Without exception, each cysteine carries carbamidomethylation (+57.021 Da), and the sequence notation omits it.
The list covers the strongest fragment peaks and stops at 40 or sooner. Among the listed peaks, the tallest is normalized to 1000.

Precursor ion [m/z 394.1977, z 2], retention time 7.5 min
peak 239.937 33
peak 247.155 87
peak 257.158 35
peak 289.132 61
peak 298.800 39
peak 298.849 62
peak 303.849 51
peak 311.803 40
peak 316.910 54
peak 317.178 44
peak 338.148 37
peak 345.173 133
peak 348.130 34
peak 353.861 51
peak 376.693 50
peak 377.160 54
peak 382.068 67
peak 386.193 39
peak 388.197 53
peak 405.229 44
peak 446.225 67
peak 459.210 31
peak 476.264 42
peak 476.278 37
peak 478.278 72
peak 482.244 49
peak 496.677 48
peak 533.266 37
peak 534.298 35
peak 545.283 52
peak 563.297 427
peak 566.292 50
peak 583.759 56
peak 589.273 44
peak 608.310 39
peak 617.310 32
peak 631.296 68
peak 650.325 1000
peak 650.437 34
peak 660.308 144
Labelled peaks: 650.33 is y6, 563.30 is y5, 289.13 is y2-NH3, 388.20 is y3-NH3, 545.28 is y5-H2O, 482.24 is b5, 405.23 is y3, 476.26 is y4
Candidates, best first:
  HSSAVMR, 99%
Share of listed intensity explained: 50%
Backbone bonds with an ion: 5 of 6
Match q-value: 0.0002
Protein: Protein FlaF (flaF, P21295)
Protein positions: 70-76
Neutral mass: 786.381 Da

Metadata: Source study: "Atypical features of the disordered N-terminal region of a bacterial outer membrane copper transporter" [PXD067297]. The sample material stems from Caulobacter vibrioides NA1000. Sample conditions: strain: NA1000; medium: PYE. Digestion was done with trypsin. Instrument = timsTOF Pro.